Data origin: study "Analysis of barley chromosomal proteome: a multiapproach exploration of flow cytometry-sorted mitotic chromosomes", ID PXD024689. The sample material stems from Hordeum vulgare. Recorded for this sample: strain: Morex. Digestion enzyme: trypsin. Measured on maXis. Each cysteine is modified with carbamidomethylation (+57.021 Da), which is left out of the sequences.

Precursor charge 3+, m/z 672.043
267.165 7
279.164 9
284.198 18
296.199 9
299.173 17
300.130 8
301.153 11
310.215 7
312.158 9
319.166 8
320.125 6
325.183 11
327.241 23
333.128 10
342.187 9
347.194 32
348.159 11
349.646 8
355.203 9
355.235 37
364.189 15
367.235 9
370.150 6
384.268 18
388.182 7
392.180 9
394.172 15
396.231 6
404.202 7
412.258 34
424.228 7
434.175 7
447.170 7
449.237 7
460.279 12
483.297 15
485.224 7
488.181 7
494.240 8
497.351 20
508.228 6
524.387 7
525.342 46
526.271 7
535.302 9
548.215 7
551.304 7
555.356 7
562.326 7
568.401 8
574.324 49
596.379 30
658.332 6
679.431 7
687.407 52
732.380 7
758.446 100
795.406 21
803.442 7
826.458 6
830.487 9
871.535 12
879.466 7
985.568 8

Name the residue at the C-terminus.
K, lysine.

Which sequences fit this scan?
IGLAGLATM[+15.9949]GQNLALNIAEK 99%

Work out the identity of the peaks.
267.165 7 ?
279.164 9 ?
284.198 18 b3
296.199 9 ?
299.173 17 internal NLA
300.130 8 internal GQN
301.153 11 ?
310.215 7 ?
312.158 9 ?
319.166 8 ?
320.125 6 ?
325.183 11 ?
327.241 23 a4
333.128 10 ?
342.187 9 ?
347.194 32 y3
348.159 11 ?
349.646 8 ?
355.203 9 ?
355.235 37 b4
364.189 15 ?
367.235 9 ?
370.150 6 ?
384.268 18 ?
388.182 7 ?
392.180 9 ?
394.172 15 ?
396.231 6 ?
404.202 7 ?
412.258 34 b5
424.228 7 ?
434.175 7 internal TM[+15.9949]GQ
447.170 7 internal M[+15.9949]GQN
449.237 7 ?
460.279 12 y4
483.297 15 ?
485.224 7 ?
488.181 7 ?
494.240 8 ?
497.351 20 ?
508.228 6 ?
524.387 7 ?
525.342 46 b6
526.271 7 ?
535.302 9 ?
548.215 7 ?
551.304 7 ?
555.356 7 ?
562.326 7 ?
568.401 8 ?
574.324 49 y5
596.379 30 b7
658.332 6 ?
679.431 7 ?
687.407 52 y6
732.380 7 ?
758.446 100 y7
795.406 21 ?
803.442 7 ?
826.458 6 b9-H2O
830.487 9 ?
871.535 12 y8
879.466 7 ?
985.568 8 y9

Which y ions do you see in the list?
y3, y4, y5, y6, y7, y8 and y9.

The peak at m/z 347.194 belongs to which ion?
m/z 347.194 is y3: the last 3 residues (AEK), charge 1+.

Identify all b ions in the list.
b3, b4, b5, b6 and b7.